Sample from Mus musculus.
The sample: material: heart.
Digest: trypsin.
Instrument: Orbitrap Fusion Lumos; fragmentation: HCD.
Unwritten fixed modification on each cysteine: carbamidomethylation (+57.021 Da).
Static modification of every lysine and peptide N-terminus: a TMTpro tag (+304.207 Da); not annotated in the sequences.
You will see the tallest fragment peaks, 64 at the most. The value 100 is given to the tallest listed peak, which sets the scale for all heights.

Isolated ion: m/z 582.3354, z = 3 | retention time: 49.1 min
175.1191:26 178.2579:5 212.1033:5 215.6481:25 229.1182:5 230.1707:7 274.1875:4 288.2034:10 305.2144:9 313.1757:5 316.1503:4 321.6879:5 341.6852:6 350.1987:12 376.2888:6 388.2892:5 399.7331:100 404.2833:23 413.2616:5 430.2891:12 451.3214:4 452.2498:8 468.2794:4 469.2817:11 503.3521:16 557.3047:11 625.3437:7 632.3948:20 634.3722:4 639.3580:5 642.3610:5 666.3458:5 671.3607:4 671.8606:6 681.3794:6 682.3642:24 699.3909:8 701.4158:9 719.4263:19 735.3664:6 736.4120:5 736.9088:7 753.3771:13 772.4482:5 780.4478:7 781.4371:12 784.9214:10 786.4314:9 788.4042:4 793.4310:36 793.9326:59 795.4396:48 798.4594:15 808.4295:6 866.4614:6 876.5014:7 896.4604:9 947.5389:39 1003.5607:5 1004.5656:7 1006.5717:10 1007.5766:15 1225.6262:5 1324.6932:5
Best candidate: VVESLDVGPDRVR
Estimated confidence: 99%
Elemental formula: C69[13C]7H130N20[15N]2O24; Share of listed intensity explained: 60%; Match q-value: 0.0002; From protein: Collagen alpha-3(VI) chain (Col6a3, E9PWQ3); Order taken from the database: L5-D6, P9-D10
Ions assigned: [(175.1191, "y1"), (274.1875, "y2"), (430.2891, "y3"), (215.6481, "y3²⁺"), (321.6879, "y5²⁺"), (699.3909, "y6"), (350.1987, "y6²⁺"), (798.4594, "y7"), (399.7331, "y7²⁺"), (557.3047, "y10²⁺"), (671.3607, "y12²⁺"), (404.2833, "b1"), (503.3521, "b2"), (632.3948, "b3"), (719.4263, "b4"), (947.5389, "b6"), (736.4120, "b11²⁺"), (413.2616, "y3-NH3"), (625.3437, "y5-NH3"), (313.1757, "y5-NH3²⁺"), (681.3794, "y6-H2O"), (682.3642, "y6-NH3"), (341.6852, "y6-NH3²⁺"), (780.4478, "y7-H2O"), (781.4371, "y7-NH3"), (896.4604, "y8-NH3"), (1225.6262, "y11-NH3"), (1324.6932, "y12-NH3"), (701.4158, "b4-H2O"), (376.2888, "a1"), (229.1182, "int. VE"), (316.1503, "int. VES"), (305.2144, "cleaved tag"), (671.8606, "y12²⁺ iso1"), (736.9088, "b11²⁺ iso1")]